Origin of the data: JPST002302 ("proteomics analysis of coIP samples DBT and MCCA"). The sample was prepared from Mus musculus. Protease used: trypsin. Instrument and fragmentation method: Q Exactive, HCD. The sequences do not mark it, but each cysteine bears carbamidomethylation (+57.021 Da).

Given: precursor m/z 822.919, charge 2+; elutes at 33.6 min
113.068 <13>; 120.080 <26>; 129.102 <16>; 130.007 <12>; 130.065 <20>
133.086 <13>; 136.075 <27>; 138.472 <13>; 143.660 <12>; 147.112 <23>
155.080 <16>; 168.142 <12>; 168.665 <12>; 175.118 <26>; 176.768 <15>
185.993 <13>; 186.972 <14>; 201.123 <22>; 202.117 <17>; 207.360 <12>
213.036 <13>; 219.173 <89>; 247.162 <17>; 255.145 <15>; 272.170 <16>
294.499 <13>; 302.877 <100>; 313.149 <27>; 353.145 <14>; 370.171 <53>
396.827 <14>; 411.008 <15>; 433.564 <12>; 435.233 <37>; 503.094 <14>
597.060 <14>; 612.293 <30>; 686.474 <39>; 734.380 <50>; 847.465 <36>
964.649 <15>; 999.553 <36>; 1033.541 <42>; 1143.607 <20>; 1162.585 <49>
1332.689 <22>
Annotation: 136.075: Imm-Y; 175.118: y1; 255.145: y2-NH3; 272.170: y2; 313.149: b3; 353.145: b4-NH3; 370.171: b4; 435.233: y3; 612.293: b6; 734.380: y6; 847.465: y7; 1033.541: y8; 1162.585: y9; 1332.689: y11
Matches:
1. (+26)-TGQGLEWIGEIYPR (more likely than not)
Precursor neutral mass: 1643.823 Da